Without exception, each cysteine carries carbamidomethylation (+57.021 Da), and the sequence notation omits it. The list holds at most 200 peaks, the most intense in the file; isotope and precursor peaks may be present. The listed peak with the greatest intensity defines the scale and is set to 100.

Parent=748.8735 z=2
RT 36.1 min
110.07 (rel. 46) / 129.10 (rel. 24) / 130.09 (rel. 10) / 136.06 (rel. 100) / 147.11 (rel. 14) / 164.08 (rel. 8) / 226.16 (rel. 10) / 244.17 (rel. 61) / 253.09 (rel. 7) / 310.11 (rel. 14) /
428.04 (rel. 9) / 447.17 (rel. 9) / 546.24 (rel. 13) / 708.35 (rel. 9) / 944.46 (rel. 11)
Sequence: N(+0.98)GHHVVLWGHDPK (confidence 95%)
Modified residues: deamidation on N1 | Chemical formula: C68H97N21O18 | Monoisotopic mass: 1495.7320 Da | Matched intensity: 63% | Bond coverage: 6 of 12 | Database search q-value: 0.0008 | Protein's organism: Klebsiella pneumoniae | Precursor neutral mass: 1495.732 Da
Annotation:
y1 147.11
y2 244.17
b3 310.11
b4 447.17
b5 546.24
b8 944.46
y1-H2O 129.10
y1-NH3 130.09
y2-H2O 226.16
int. HD 253.09
Imm-H 110.07

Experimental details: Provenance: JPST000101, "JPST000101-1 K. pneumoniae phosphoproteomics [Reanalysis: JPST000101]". The sample is from Klebsiella pneumoniae. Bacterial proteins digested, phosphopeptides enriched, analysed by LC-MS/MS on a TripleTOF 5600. Experimental condition: extract: phosphopeptide enrichment. Protease: trypsin. Spectra from TripleTOF 5600.